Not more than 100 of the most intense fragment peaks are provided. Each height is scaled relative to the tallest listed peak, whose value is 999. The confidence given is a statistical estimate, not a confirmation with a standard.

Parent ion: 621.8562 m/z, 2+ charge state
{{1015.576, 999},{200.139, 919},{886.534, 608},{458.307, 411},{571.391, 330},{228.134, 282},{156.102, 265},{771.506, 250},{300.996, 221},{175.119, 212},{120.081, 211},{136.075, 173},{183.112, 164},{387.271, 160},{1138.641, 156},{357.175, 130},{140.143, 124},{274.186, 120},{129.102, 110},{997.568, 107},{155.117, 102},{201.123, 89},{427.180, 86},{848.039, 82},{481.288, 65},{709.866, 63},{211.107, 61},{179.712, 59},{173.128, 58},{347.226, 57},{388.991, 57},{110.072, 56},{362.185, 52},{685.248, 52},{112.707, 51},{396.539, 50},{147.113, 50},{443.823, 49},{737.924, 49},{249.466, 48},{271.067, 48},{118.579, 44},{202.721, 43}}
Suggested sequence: NLEDK[+72.0211]IALVR [good, 90%]
Chemical formula: C54H95N15O18
Monoisotopic mass: 1241.6980 Da
Error: -0.1 ppm
Cleavages seen: 8 of 9
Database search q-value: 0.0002
From protein: 2-oxoglutarate dehydrogenase complex component E1 (LOC113217677, A0A6J1TRZ1)
Position in protein: 927-936
Measured neutral mass: 1241.698 Da
Peak identities:
y1	175.119
a2	200.139
b2-NH3	211.107
b2	228.134
y2	274.186
b3	357.175
y3	387.271
y4	458.307
y5	571.391
y6	771.506
y7	886.534
y8-H2O	997.568
y8	1015.576

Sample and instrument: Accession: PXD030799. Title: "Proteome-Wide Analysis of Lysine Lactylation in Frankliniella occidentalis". Organism: Frankliniella sp. BIOUG14947-G11. Whole thrips ground in liquid nitrogen, urea lysis, TCA precipitation, trypsin digestion, anti-L-lactyllysine antibody immunoaffinity enrichment; nanoLC reversed-phase C18, 60 min gradient, Orbitrap data-dependent MS/MS (HCD). Recorded for this sample: material: whole insect; extract: anti-lactyllysine immunoaffinity enrichment. Digest: trypsin. Fragment spectra were generated by HCD and measured on Q Exactive HF.